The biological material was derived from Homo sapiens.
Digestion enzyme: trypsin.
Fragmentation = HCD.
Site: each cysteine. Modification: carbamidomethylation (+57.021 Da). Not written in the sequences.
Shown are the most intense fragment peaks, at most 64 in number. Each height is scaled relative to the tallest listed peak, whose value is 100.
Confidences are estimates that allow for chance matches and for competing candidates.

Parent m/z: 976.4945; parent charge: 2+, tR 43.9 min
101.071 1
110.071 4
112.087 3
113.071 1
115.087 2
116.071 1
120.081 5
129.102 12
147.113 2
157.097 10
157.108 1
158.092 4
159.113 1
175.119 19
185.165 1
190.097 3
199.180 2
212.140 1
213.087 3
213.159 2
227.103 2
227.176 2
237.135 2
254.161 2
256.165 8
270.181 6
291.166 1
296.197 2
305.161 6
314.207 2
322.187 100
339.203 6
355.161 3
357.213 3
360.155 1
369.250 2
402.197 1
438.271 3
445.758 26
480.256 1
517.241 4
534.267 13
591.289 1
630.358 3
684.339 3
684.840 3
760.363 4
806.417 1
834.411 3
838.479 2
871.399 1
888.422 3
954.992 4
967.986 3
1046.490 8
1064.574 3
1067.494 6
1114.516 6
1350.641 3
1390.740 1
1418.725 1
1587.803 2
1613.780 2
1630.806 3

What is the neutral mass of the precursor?
1950.974 Da, from (m/z − 1.00728) × 2.

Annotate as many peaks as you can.
  175.119 y1 +R
  322.187 y2 +F
  534.267 y4 +PD
  760.363 y6 +PE
  888.422 y7 +Q
  1114.516 y9 +PE
  684.339 y11^2 +PR
  157.097 b1 +[Carbamyl]-L
  270.181 b2 +I
  357.213 b3 +S
  838.479 b7
  1064.574 b9 +PE
  1418.725 b12 +QPE
  1630.806 b14 +PD
  157.108 y1-H2O
  158.092 y1-NH3
  305.161 y2-NH3
  517.241 y4-NH3
  871.399 y7-NH3
  1350.641 y11-NH3
  339.203 b3-H2O
  438.271 b4-H2O
  1613.780 b14-NH3
  129.102 a1
  1390.740 a12
  967.986 precursor-NH3^2
  213.087 int(PD)
  227.103 int(EP)
  254.161 int(PR)
  355.161 int(PEQ)
  360.155 int(PDF)
  480.256 int(EPRP)
  101.071 Imm-Q
  112.087 Imm-R-NH3
  120.081 Imm-F
  684.840 y11^2 M+1

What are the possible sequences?
[Carbamyl]-LISVEPRPEQPEPDFR
Certainty: high, 99%
Alternatives: none in contention